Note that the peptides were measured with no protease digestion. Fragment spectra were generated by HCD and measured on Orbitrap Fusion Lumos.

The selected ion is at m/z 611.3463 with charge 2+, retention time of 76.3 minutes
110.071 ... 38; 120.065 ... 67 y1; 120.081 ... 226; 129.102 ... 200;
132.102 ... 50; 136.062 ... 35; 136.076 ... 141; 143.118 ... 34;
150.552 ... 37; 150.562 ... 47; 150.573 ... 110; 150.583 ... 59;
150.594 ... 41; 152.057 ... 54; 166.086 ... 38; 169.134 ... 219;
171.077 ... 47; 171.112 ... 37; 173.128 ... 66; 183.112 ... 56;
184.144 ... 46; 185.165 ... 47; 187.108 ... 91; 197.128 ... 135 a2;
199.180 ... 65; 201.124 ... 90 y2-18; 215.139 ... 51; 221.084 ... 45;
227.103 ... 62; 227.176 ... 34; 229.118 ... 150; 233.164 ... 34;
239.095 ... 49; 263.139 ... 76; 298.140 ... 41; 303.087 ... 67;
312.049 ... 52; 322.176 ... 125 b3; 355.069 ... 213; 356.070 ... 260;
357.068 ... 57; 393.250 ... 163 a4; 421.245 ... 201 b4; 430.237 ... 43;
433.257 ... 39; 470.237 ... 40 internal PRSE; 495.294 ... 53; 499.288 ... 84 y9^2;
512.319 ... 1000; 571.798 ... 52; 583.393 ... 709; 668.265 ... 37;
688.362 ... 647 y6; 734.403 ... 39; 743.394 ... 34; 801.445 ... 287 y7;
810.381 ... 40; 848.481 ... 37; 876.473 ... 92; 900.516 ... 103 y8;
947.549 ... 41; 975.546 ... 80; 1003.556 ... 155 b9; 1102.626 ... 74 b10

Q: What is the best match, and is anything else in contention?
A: (pyro)-QLPVLPRSEVT (confident)

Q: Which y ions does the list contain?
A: y1, y6, y7, y8 and y9.

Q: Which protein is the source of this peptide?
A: Oxaloacetate tautomerase FAHD2A, mitochondrial (FAHD2A, Q96GK7), residues 87 to 97.

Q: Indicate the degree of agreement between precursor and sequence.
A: Theoretical m/z 611.3455; mass error +1.3 ppm.